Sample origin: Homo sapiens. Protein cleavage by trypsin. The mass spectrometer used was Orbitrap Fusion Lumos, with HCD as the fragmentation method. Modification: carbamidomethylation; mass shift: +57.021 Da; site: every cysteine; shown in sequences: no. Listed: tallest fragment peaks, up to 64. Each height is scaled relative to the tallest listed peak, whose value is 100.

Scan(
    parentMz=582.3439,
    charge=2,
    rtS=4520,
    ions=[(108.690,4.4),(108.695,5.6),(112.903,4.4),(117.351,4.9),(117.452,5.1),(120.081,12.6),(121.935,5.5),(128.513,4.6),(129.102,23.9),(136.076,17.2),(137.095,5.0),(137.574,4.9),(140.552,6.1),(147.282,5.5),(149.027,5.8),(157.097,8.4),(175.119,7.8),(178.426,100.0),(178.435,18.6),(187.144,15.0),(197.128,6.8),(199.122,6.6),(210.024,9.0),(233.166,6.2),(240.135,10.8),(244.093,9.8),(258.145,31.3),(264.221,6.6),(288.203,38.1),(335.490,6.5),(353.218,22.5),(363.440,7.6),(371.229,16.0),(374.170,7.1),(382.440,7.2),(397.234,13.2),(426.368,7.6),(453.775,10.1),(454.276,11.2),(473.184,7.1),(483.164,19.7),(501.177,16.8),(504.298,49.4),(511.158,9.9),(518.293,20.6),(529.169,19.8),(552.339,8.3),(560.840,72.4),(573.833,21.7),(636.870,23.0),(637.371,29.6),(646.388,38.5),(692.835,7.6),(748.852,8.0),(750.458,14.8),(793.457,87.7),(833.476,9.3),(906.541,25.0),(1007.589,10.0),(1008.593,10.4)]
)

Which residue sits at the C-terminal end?
Arginine, R.

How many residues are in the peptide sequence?
Its length is 9 residues.

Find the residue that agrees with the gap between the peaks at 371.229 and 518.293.
That is a gap of 147.064, so it matches phenylalanine (F) (residue mass 147.068).

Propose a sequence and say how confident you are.
(carb)-LTIFKTELR
Reliability: very likely

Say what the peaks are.
ion	m/z
y_1	175.119
y_2	288.203
y_6	793.457
y_6++	397.234
y_7	906.541
y_7++	453.775
y_8	1007.589
y_8++	504.298
b_1	157.097
b_2	258.145
b_3	371.229
b_4	518.293
b_5	646.388
b_2-H2O	240.135
b_3-H2O	353.218
a_1	129.102
precursor-NH3++	573.833
F immonium	120.081
y_7++ M+1	454.276
y_8 M+1	1008.593